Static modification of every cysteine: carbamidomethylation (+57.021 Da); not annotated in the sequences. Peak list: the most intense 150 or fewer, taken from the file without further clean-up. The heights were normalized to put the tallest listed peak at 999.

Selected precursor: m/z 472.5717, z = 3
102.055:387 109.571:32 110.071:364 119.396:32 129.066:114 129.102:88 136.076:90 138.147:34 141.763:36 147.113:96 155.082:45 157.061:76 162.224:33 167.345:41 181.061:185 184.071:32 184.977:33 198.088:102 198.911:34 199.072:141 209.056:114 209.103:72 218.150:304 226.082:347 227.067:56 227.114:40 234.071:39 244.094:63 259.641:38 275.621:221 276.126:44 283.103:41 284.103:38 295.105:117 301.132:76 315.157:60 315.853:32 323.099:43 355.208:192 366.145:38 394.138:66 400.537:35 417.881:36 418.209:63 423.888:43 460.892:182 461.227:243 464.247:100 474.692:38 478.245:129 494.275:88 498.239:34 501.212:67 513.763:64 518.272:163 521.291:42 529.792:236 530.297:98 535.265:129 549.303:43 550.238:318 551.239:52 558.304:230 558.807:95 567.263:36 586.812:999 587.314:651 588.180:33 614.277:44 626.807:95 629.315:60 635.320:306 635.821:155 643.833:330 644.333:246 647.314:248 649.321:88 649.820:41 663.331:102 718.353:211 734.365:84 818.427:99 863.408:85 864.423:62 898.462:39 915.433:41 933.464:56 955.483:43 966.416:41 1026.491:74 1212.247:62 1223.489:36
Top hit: ENGGARLAEYHAK (confidence 99%)
Mods: none
Share of listed intensity explained: 61%
Backbone bonds with an ion: 11 of 12
From protein: Apolipoprotein A-I (APOA1, P02647)
Position in protein: 207-219
Precursor neutral mass: 1414.693 Da
Order not fixed by the main ion series: R6-L7
Fragment matches: a1 at 102.06 | H immonium at 110.07 | internal-GA at 129.07 | y1-H2O at 129.10 | Y immonium at 136.08 | y1 at 147.11 | internal-HA at 209.10 | y2 at 218.15 | b2-H2O at 226.08 | b2-NH3 at 227.07 | b2 at 244.09 | y4^2+ at 259.64 | b3-H2O at 283.10 | internal-YH at 301.13 | y5-H2O^2+ at 315.16 | y3 at 355.21 | y8^2+ at 494.28 | internal-AEYH at 501.21 | y4 at 518.27 | y9^2+ at 529.79 | y9^2+ isotope at 530.30 | y10-H2O^2+ at 549.30 | y10^2+ at 558.30 | y10^2+ isotope at 558.81 | b6-H2O at 567.26 | y11^2+ at 586.81 | y11^2+ isotope at 587.31 | y5-H2O at 629.32 | y12-NH3^2+ at 635.32 | y12-NH3^2+ isotope at 635.82 | y12^2+ at 643.83 | y12^2+ isotope at 644.33 | y5 at 647.31 | y6 at 718.35

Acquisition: Organism: Homo sapiens. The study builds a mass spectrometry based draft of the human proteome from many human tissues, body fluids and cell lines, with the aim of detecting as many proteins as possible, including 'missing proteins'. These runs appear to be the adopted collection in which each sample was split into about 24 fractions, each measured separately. The proteins had been digested by trypsin. Fragmentation = HCD.